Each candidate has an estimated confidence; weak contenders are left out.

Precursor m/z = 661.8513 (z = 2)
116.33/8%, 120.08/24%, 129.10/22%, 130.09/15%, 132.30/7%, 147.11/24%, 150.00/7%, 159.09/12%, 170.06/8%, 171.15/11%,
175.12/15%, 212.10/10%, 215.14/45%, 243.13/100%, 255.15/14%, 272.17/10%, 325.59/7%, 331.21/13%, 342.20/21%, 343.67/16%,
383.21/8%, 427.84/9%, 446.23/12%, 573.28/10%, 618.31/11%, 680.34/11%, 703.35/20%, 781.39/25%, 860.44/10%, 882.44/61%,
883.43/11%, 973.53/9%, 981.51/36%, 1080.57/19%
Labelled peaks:
y1 175.12
y2 272.17
y6 680.34
y7 781.39
y8 882.44
y9 981.51
y10 1080.57
b2 243.13
b3 342.20
y2-NH3 255.15
a2 215.14
immonium F 120.08
Best hit: IEVVTTSSSFPR
Confidence in the match: 99%
Other contenders: none close
Modifications: none | Monoisotopic mass: 1321.6878 Da | Cleavages seen: 7 of 11 | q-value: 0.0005 | Residues whose order the peaks leave open: I1-E2, S7-F10

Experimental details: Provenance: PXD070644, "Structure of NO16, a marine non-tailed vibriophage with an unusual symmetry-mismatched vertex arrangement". Organisms in this study: Vibrio anguillarum and Elsinorevirus NO16. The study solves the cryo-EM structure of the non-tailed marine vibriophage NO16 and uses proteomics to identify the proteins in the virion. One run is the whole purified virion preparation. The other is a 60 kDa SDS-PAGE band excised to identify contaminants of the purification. The sample: strain: NO16; material: purified virions; extract: S-Trap trypsin digestion; genome: MH730557. The protease here was trypsin. Peptides were fragmented with HCD and the spectra were recorded on Orbitrap Exploris 240.